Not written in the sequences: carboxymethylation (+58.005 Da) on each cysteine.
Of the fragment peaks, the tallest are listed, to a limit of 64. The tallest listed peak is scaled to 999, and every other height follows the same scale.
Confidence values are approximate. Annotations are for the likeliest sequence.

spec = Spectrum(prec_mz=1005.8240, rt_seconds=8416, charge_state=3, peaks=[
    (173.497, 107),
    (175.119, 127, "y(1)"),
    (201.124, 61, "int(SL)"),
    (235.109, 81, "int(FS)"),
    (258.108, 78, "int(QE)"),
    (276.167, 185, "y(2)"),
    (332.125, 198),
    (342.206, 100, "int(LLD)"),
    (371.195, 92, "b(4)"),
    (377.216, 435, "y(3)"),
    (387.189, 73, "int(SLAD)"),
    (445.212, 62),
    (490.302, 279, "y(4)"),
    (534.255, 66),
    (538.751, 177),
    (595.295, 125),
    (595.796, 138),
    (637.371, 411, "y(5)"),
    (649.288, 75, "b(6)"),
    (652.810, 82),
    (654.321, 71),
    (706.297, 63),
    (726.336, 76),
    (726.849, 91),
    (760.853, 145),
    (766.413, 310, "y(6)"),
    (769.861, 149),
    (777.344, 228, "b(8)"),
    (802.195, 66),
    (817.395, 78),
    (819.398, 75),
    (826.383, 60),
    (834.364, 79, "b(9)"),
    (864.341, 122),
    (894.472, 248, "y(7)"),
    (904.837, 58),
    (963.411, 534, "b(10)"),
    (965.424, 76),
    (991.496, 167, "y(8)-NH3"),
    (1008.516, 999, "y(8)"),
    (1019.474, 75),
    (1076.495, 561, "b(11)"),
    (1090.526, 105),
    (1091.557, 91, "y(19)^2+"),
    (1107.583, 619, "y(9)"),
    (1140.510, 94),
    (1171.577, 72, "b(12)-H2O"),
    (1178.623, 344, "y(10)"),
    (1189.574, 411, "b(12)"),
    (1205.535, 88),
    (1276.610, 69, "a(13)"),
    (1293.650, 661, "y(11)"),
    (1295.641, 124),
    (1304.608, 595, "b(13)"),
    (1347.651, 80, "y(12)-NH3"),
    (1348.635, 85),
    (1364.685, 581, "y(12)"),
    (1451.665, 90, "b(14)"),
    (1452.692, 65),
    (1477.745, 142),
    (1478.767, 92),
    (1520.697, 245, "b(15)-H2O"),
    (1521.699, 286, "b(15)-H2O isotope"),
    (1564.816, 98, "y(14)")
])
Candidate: VPSSS[Formyl]YGAGELLDFSLADAVNQEFLTTR
Conf.: favoured
Other candidates: VPS[Formyl]SSYGAGELLDFSLADAVNQEFLTTR [outside chance]; VPSS[Formyl]SYGAGELLDFSLADAVNQEFLTTR [outside chance]
Measured neutral mass: 3014.450 Da

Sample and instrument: Organism: Sus scrofa. Conditions of this sample: material: vocal fold; treatment: decellularized. The proteins had been digested by trypsin. Source instrument: Orbitrap Fusion.